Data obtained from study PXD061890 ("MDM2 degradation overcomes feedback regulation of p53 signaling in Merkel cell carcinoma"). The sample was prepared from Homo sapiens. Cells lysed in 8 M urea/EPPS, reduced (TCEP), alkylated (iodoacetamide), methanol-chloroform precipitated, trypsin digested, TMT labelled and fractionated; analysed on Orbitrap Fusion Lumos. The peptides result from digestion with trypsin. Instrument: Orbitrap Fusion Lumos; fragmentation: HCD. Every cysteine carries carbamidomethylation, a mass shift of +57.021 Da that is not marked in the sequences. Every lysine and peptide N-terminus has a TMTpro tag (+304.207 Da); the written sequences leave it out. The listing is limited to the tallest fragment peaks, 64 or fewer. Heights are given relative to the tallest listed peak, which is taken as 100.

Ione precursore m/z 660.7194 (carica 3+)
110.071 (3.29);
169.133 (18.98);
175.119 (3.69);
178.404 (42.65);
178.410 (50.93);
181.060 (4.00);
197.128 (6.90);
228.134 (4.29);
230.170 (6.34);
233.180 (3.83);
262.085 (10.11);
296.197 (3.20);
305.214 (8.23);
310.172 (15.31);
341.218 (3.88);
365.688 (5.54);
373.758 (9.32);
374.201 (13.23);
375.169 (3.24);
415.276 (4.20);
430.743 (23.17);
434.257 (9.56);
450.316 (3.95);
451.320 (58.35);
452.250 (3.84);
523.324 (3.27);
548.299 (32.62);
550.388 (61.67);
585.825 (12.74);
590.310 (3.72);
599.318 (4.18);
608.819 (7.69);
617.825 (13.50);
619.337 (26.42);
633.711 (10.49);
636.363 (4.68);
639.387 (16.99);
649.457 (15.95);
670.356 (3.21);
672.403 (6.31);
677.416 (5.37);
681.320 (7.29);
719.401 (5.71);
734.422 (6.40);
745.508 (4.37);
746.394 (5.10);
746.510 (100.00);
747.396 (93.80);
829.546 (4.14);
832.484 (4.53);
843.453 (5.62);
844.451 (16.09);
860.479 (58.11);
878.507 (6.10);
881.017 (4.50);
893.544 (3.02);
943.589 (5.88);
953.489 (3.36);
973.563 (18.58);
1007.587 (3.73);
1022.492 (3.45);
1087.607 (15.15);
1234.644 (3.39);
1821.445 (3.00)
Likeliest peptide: ENAQLLNM[Oxidation]PVVK [firm]
Modified residues: oxidation on M8
Matched intensity: 66%
Bonds covered: 11 of 11
Order not shown by the fragments: none
Fragment matches: y4 (746.510) | b4 (747.396) | y2 (550.388) | y1 (451.320) | b5 (860.479) | b2 (548.299) | b3 (619.337) | int. PV-28 (169.133) | b6 (973.563) | precursor-64^3+ (639.387) | y3 (649.457) | b7 (1087.607) | int. NM[Oxidation] (262.085) | b1 (434.257) | y4^2+ (373.758) | intact tag (305.214) | int. PV (197.128) | y6-64 (943.589) | a4 (719.401) | b5-17 (843.453) | a5 (832.484) | int. LN (228.134) | y5-64 (829.546) | int. LLN (341.218) | y6 (1007.587) | b8 (1234.644) | int. LNM[Oxidation] (375.169) | int. PVV (296.197) | y5 (893.544)